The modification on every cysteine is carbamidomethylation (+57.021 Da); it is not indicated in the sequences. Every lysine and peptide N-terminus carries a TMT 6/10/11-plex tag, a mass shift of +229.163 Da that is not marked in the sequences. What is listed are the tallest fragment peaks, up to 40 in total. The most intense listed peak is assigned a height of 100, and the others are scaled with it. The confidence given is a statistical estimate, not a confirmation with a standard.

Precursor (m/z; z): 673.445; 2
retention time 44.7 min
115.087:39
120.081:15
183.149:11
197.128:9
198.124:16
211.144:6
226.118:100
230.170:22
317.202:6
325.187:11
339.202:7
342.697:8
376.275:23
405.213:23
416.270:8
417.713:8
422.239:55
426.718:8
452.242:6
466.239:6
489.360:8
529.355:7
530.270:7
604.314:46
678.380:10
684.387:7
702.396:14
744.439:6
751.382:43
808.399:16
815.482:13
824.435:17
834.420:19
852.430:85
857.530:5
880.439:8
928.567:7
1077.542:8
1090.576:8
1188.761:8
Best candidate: SVLSQIIK (confidence 90%)
Mods: only the fixed ones | Calculated monoisotopic mass: 1344.8746 Da | Backbone bonds with an ion: 6 of 7 | Source protein: HAMP domain-containing protein (DQK91_13425, A0A6P1ZG45) | Position in protein: 135-142 | Species: Oceanidesulfovibrio marinus
Peak assignments:
y1 376.275
y2 489.360
b1 317.202
b2 416.270
b3 529.355
b5 744.439
b6 857.530
cleaved tag 230.170
Likely also present: GSVQTIIPLSDGGGMK (3+), giving y5 678.380, b5 702.396, b6 815.482, y7 880.439, b7 928.567, y9 1090.576

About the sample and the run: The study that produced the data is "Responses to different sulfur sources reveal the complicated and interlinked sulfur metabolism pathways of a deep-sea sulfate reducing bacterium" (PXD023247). Source organism: Oceanidesulfovibrio marinus. Sample conditions: run type: fraction series; strain: CS1; material: cells. The proteins had been digested by trypsin. Fragmentation by HCD; spectra measured on Q Exactive Plus.